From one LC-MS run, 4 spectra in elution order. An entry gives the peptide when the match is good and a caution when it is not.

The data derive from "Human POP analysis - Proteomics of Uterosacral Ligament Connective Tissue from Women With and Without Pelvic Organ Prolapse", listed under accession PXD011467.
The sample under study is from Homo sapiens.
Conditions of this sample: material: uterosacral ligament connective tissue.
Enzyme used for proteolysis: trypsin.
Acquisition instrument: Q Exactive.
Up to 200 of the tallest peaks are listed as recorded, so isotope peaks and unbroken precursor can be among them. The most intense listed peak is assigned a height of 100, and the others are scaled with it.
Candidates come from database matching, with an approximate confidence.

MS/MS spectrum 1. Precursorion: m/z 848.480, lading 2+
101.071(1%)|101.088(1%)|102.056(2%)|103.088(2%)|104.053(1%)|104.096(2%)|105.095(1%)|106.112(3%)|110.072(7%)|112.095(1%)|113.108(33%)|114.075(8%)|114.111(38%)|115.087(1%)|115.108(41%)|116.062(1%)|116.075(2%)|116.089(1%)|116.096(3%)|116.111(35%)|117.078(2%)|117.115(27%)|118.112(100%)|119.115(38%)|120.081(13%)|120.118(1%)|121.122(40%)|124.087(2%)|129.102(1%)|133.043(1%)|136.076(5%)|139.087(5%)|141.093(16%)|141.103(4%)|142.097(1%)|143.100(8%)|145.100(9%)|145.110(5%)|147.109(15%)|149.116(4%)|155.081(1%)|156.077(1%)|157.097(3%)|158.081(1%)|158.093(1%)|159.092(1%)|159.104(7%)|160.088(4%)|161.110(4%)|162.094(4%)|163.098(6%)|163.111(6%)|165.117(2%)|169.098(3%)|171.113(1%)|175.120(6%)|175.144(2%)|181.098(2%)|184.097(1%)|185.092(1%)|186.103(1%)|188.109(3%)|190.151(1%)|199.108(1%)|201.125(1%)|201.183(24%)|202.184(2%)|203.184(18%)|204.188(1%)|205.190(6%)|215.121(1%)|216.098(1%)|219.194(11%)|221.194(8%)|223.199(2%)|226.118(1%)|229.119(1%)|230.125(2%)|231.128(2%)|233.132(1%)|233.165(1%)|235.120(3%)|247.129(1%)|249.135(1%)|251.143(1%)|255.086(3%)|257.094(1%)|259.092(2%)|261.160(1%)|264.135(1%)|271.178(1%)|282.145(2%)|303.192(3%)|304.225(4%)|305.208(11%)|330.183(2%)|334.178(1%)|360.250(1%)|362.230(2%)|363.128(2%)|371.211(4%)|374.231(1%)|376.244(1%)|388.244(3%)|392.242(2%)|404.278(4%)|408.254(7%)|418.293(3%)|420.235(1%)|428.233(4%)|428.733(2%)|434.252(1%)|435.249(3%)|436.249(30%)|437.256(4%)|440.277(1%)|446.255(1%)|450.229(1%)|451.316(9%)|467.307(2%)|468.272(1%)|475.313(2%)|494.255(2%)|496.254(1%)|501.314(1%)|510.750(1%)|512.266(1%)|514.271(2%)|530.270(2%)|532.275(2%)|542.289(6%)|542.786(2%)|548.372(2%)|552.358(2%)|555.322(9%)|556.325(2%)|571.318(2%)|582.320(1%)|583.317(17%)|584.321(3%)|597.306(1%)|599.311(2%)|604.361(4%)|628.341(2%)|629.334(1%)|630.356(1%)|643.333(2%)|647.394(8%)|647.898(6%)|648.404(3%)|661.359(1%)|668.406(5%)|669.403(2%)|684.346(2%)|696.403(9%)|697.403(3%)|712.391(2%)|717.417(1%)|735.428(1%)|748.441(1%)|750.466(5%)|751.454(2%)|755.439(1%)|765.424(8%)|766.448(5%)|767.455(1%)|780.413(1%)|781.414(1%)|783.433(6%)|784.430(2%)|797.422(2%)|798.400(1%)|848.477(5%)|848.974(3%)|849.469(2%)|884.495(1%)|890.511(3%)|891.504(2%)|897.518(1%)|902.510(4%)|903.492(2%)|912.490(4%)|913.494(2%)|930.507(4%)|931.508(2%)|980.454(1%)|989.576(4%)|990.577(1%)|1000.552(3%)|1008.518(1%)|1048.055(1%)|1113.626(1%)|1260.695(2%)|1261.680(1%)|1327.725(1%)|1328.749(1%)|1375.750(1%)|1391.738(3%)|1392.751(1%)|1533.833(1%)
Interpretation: (+304.21)-MFLSFP(+15.99)TTK(+304.21) 0.75
Ion assignments: 104.053 = M immonium, 113.108 = tag reporter, 114.111 = tag reporter, 115.108 = tag reporter, 116.111 = tag reporter, 117.115 = tag reporter, 118.112 = tag reporter, 119.115 = tag reporter, 120.118 = tag reporter, 121.122 = tag reporter, 305.208 = whole tag, 408.254 = a(1), 436.249 = b(1), 437.256 = b(1)+i, 451.316 = y(1), 552.358 = y(2), 555.322 = a(2), 556.325 = a(2)+i, 583.317 = b(2), 584.321 = b(2)+i, 668.406 = a(3), 696.403 = b(3), 697.403 = b(3)+i, 748.441 = y(4)-H2O, 755.439 = a(4), 765.424 = b(4)-H2O, 766.448 = y(4), 767.455 = y(4)+i, 783.433 = b(4), 784.430 = b(4)+i, 848.477 = parent²⁺, 848.974 = parent²⁺+i, 849.469 = parent²⁺+2i, 912.490 = b(5)-H2O, 913.494 = b(5)-H2O+i, 930.507 = b(5), 931.508 = b(5)+i, 1000.552 = y(6), 1113.626 = y(7), 1260.695 = y(8)

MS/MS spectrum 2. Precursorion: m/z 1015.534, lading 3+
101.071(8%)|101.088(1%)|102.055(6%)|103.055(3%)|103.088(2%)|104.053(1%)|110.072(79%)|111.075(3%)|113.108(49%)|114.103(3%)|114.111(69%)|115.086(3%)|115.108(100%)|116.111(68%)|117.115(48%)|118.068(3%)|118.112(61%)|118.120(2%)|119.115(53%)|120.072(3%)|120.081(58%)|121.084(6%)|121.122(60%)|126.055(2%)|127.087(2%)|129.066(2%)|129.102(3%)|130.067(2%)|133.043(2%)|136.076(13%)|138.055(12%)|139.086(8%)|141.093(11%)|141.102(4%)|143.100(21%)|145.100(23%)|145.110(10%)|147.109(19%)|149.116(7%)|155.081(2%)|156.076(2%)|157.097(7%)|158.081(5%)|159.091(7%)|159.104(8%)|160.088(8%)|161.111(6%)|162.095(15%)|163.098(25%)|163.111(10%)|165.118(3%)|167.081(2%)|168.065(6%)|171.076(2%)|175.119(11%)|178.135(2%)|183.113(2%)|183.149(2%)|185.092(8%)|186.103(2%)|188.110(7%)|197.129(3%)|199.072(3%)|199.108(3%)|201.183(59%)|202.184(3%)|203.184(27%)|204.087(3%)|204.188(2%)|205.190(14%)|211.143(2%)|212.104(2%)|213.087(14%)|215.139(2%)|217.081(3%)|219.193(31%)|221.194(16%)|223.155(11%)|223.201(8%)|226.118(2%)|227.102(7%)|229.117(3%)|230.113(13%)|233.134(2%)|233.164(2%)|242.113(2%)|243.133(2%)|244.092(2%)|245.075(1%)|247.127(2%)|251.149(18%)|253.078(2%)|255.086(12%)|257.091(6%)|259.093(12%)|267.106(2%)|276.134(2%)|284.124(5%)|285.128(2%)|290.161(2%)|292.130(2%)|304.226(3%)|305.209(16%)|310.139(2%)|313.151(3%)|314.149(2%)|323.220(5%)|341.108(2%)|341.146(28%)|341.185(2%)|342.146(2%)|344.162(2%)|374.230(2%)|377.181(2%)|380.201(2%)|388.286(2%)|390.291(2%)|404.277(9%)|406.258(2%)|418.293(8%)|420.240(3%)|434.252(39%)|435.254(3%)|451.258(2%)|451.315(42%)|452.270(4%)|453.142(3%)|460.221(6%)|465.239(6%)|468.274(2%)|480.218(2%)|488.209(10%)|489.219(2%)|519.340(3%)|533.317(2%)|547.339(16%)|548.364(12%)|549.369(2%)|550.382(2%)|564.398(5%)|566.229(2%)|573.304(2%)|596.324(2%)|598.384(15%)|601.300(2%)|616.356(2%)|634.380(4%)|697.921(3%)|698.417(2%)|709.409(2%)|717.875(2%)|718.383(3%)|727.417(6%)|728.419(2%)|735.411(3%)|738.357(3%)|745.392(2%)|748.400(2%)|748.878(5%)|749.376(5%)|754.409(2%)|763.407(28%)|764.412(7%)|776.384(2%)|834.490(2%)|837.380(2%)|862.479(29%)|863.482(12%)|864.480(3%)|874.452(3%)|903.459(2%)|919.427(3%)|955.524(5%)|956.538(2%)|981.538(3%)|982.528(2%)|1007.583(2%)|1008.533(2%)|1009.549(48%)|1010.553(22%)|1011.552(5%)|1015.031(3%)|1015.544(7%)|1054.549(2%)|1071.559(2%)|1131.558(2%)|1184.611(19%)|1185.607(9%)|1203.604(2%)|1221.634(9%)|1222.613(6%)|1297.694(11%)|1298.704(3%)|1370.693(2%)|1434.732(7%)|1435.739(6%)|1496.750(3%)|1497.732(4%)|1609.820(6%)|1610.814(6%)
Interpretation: (+304.21)-EISEVFPDQFIHLGGDEVEFK(+304.21) picked at isotope +1 0.99
Share of listed intensity explained: 56%; Cleavages seen: 15 of 20; Source protein: Beta-hexosaminidase subunit beta (HEXB, P07686); Residues: 339-359
Ion assignments: 101.071 = Q immonium, 102.055 = E immonium, 110.072 = H immonium, 111.075 = H immonium+i, 113.108 = tag reporter, 114.103 = tag reporter, 114.111 = tag reporter, 115.108 = tag reporter, 116.111 = tag reporter, 117.115 = tag reporter, 118.112 = tag reporter, 118.120 = tag reporter, 119.115 = tag reporter, 121.122 = tag reporter, 305.209 = whole tag, 341.146 = internal-PDQ, 342.146 = internal-PDQ+i, 406.258 = a(1), 434.252 = b(1), 435.254 = b(1)+i, 451.315 = y(1), 488.209 = internal-FPDQ, 519.340 = a(2), 547.339 = b(2), 598.384 = y(2), 616.356 = b(3)-H2O, 634.380 = b(3), 709.409 = y(3)-H2O, 717.875 = y(10)²⁺, 718.383 = y(10)²⁺+i, 727.417 = y(3), 728.419 = y(3)+i, 735.411 = a(4), 738.357 = internal-PDQFIH, 745.392 = b(4)-H2O, 763.407 = b(4), 764.412 = b(4)+i, 834.490 = a(5), 862.479 = b(5), 863.482 = b(5)+i, 864.480 = b(5)+2i, 903.459 = y(13)-NH3²⁺, 955.524 = y(5), 1009.549 = b(6), 1010.553 = b(6)+i, 1011.552 = b(6)+2i, 1184.611 = y(8), 1185.607 = y(8)+i, 1203.604 = b(8)-H2O, 1221.634 = b(8), 1297.694 = y(9), 1298.704 = y(9)+i, 1434.732 = y(10), 1435.739 = y(10)+i, 1496.750 = b(10), 1609.820 = b(11), 1610.814 = b(11)+i

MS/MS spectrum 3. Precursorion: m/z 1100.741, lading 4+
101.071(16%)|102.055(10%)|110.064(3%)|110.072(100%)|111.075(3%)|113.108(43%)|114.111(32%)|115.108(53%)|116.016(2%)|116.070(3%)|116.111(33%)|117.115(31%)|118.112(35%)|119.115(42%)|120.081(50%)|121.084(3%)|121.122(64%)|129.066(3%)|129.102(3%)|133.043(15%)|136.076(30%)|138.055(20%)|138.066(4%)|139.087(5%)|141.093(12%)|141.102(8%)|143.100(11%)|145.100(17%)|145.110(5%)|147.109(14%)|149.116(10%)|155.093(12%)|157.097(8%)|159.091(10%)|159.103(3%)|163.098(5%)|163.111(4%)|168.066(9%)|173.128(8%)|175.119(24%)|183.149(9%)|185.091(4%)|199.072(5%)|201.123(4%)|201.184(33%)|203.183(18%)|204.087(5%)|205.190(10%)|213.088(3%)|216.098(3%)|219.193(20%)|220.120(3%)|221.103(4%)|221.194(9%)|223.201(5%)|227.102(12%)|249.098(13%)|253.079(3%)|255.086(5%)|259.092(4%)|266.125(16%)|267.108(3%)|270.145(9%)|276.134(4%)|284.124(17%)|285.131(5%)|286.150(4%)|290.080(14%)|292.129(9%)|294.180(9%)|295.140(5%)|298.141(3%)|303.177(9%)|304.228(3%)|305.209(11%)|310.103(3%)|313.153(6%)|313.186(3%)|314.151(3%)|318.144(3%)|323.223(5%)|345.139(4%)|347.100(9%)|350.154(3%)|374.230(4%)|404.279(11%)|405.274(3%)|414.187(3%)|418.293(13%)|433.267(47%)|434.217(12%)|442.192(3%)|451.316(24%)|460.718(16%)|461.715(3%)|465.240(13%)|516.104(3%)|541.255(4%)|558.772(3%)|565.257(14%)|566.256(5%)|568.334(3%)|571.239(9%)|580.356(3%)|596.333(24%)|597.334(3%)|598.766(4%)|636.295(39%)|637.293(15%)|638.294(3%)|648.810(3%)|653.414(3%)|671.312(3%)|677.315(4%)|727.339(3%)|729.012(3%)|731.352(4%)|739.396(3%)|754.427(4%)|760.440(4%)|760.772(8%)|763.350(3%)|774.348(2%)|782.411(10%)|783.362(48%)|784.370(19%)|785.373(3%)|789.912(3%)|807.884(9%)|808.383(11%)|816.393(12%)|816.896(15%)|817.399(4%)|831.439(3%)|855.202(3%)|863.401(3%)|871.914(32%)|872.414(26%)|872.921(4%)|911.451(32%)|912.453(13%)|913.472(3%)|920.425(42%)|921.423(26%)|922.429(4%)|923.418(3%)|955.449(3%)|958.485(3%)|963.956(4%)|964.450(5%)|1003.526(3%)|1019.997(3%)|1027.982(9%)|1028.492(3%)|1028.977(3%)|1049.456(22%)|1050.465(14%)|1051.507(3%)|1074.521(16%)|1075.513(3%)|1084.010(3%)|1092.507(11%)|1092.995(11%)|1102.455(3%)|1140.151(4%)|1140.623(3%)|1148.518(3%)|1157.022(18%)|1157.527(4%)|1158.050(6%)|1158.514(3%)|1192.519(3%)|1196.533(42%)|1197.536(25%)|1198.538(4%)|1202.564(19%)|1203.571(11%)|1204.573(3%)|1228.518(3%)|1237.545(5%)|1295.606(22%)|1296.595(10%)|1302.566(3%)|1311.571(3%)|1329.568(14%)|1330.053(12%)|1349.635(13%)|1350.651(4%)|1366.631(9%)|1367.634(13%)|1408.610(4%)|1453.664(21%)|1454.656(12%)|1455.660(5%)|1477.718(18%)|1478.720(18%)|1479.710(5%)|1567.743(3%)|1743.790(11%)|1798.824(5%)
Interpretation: (+304.21)-QYWEYQFQHQPSQEEC(+57.02)EGSSLSAVFEHFAMMQR picked at isotope +1 0.95
Share of listed intensity explained: 69%; Cleavages seen: 27 of 32; Source protein: Vitronectin (VTN, P04004); Residues: 278-310
Ion assignments: 101.071 = Q immonium, 102.055 = E immonium, 110.072 = H immonium, 111.075 = H immonium+i, 113.108 = tag reporter, 114.111 = tag reporter, 115.108 = tag reporter, 116.111 = tag reporter, 117.115 = tag reporter, 118.112 = tag reporter, 119.115 = tag reporter, 121.122 = tag reporter, 133.043 = C(cam) immonium, 136.076 = Y immonium, 157.097 = internal-PS-CO, 159.091 = W immonium, 173.128 = internal-SL-CO, 175.119 = y(1), 185.091 = internal-PS, 201.123 = internal-SL, 216.098 = internal-SQ, 249.098 = internal-EH-H2O, 259.092 = internal-EE, 266.125 = internal-QH, 267.108 = internal-EH, 276.134 = internal-QF, 285.131 = internal-HF, 286.150 = y(2)-NH3, 290.080 = internal-EC(+57.02), 292.129 = internal-YQ, 303.177 = y(2), 305.209 = whole tag, 345.139 = internal-SQE, 347.100 = internal-C(+57.02)EG, 350.154 = internal-FAM, 405.274 = a(1), 433.267 = b(1), 434.217 = y(3), 442.192 = internal-PSQE, 460.718 = y(7)²⁺, 565.257 = y(4), 566.256 = y(4)+i, 568.334 = a(2), 596.333 = b(2), 597.334 = b(2)+i, 598.766 = y(9)²⁺, 636.295 = y(5), 637.293 = y(5)+i, 638.294 = y(5)+2i, 727.339 = y(12)²⁺, 754.427 = a(3), 782.411 = b(3), 783.362 = y(6), 784.370 = y(6)+i, 785.373 = y(6)+2i, 807.884 = b(9)²⁺, 808.383 = b(9)²⁺+i, 863.401 = b(10)-NH3²⁺, 871.914 = b(10)²⁺, 872.414 = b(10)²⁺+i, 872.921 = b(10)²⁺+2i, 911.451 = b(4), 912.453 = b(4)+i, 920.425 = y(7), 921.423 = y(7)+i, 922.429 = y(7)+2i, 955.449 = b(12)-NH3²⁺, 963.956 = b(12)²⁺, 964.450 = b(12)²⁺+i, 1027.982 = b(13)²⁺, 1028.492 = b(13)²⁺+i, 1049.456 = y(8), 1050.465 = y(8)+i, 1074.521 = b(5), 1084.010 = b(14)-NH3²⁺, 1092.507 = b(14)²⁺, 1148.518 = b(15)-NH3²⁺, 1157.022 = b(15)²⁺, 1157.527 = b(15)²⁺+i, 1196.533 = y(9), 1197.536 = y(9)+i, 1198.538 = y(9)+2i, 1202.564 = b(6), 1203.571 = b(6)+i, 1204.573 = b(6)+2i, 1228.518 = b(16)-NH3²⁺, 1295.606 = y(10), 1330.053 = b(18)²⁺, 1349.635 = b(7), 1366.631 = y(11), 1367.634 = y(11)+i, 1408.610 = b(20)-NH3²⁺, 1453.664 = y(12), 1454.656 = y(12)+i, 1455.660 = y(12)+2i, 1477.718 = b(8), 1478.720 = b(8)+i

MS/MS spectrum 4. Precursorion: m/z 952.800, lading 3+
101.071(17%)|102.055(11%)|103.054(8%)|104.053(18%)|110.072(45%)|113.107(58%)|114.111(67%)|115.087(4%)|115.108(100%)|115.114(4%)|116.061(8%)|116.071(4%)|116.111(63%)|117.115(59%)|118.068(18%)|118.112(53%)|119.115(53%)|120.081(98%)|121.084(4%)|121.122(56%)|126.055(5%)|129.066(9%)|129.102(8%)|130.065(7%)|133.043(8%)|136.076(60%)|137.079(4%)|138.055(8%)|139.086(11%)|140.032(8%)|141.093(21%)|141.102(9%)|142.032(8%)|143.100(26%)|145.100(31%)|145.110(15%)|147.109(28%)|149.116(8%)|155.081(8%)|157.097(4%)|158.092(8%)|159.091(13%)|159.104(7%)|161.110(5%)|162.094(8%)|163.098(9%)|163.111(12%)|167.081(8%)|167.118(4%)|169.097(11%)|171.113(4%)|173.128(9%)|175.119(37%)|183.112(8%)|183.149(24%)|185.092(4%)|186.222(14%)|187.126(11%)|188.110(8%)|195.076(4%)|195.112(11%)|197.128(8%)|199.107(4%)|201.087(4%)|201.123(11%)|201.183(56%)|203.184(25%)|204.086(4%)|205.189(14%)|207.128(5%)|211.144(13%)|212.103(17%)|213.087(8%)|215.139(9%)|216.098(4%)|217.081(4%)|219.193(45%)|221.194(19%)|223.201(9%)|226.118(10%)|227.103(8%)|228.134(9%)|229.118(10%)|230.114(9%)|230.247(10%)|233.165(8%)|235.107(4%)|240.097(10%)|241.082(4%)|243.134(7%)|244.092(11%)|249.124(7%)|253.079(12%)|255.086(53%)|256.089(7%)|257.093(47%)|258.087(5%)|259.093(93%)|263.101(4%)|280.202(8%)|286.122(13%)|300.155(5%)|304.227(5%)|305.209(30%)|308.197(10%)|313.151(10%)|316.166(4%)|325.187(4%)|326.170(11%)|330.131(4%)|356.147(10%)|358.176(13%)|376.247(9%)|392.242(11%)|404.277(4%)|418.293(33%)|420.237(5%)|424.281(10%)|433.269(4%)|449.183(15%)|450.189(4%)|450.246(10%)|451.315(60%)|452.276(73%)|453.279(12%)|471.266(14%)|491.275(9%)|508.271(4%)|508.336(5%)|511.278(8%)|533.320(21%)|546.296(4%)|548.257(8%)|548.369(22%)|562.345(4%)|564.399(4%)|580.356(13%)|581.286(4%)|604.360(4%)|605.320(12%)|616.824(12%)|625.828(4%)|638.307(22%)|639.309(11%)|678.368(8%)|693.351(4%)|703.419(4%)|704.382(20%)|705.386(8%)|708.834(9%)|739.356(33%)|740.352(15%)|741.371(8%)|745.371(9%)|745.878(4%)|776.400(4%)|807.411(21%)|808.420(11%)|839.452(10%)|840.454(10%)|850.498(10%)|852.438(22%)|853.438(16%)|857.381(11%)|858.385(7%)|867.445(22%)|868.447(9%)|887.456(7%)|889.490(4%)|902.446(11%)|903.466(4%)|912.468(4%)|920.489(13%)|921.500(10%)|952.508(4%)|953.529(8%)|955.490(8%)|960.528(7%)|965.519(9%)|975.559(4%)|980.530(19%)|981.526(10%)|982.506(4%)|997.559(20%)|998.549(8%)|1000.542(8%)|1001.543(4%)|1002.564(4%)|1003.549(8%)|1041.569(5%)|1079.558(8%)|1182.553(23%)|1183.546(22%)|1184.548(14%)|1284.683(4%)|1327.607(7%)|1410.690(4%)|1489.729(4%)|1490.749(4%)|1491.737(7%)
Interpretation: (+304.21)-FPEELTQTFMSC(+57.02)NLITGMFQR picked at isotope +2 0.98
Share of listed intensity explained: 33%; Cleavages seen: 12 of 20; Source protein: Elongation factor 1-gamma (EEF1G, P26641); Residues: 328-348
Ion assignments: 101.071 = Q immonium, 102.055 = E immonium, 104.053 = M immonium, 113.107 = tag reporter, 114.111 = tag reporter, 115.108 = tag reporter, 115.114 = tag reporter, 116.111 = tag reporter, 117.115 = tag reporter, 118.112 = tag reporter, 119.115 = tag reporter, 121.122 = tag reporter, 133.043 = C(cam) immonium, 158.092 = y(1)-NH3, 175.119 = y(1), 305.209 = whole tag, 424.281 = a(1), 450.246 = y(3), 452.276 = b(1), 453.279 = b(1)+i, 581.286 = y(4), 638.307 = y(5), 639.309 = y(5)+i, 678.368 = b(3), 739.356 = y(6), 740.352 = y(6)+i, 807.411 = b(4), 808.420 = b(4)+i, 852.438 = y(7), 853.438 = y(7)+i, 920.489 = b(5), 921.500 = b(5)+i, 965.519 = y(8), 1003.549 = b(6)-H2O, 1079.558 = y(9)